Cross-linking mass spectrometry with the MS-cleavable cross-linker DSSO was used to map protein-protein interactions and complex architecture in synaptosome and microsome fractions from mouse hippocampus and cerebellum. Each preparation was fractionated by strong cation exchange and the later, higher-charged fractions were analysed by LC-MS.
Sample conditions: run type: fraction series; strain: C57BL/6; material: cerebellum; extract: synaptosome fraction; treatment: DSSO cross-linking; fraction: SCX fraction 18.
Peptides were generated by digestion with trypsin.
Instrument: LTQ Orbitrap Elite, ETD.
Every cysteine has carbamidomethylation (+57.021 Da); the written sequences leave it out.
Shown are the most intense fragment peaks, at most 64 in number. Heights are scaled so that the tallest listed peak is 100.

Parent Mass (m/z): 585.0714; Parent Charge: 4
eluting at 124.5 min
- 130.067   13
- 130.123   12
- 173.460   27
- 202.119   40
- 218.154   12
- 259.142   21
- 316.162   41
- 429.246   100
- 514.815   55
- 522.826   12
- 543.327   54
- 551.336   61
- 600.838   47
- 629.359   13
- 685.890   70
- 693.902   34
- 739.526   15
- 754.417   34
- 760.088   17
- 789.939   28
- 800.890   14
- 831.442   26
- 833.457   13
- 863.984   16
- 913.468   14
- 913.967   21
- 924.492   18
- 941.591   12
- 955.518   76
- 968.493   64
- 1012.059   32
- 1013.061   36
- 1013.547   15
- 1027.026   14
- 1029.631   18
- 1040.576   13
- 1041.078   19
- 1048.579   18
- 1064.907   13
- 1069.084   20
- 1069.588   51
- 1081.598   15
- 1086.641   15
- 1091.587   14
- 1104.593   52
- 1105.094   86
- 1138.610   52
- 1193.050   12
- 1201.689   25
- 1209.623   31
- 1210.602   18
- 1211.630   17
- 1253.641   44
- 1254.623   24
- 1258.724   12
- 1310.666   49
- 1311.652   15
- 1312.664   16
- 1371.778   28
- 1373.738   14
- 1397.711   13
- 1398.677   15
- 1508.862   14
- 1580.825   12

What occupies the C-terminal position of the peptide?
K = lysine.

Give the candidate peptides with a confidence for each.
SPGGLSPFAHLGDGSSDLILIRK, 99%

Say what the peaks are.
739.526 (z6) | 941.591 (z8) | 514.815 (z9^2) | 543.327 (z10^2) | 600.838 (z11^2) | 629.359 (z12^2) | 685.890 (z13^2) | 754.417 (z14^2) | 789.939 (z15^2) | 955.518 (z18^2) | 1012.059 (z19^2) | 1040.576 (z20^2) | 1069.084 (z21^2) | 202.119 (c2) | 259.142 (c3) | 316.162 (c4) | 429.246 (c5) | 831.442 (c9) | 968.493 (c10) | 1081.598 (c11) | 1138.610 (c12) | 1253.641 (c13) | 1310.666 (c14) | 913.468 (c19^2) | 1104.593 (c22^2) | 1029.631 (z9+H) | 1371.778 (z13+H) | 913.967 (c19^2 isotope) | 1041.078 (z20^2 isotope) | 1069.588 (z21^2 isotope) | 1105.094 (c22^2 isotope)

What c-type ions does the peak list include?
c2, c3, c4, c5, c9, c10, c11, c12, c13, c14, c19 and c22.

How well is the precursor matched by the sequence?
Expected m/z 585.0695; deviation +3.3 ppm.

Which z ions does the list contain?
z6, z8, z9, z10, z11, z12, z13, z14, z15, z18, z19, z20 and z21.

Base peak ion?
Identity of m/z 429.246: c5 - the first 5 residues (SPGGL), charge 1+.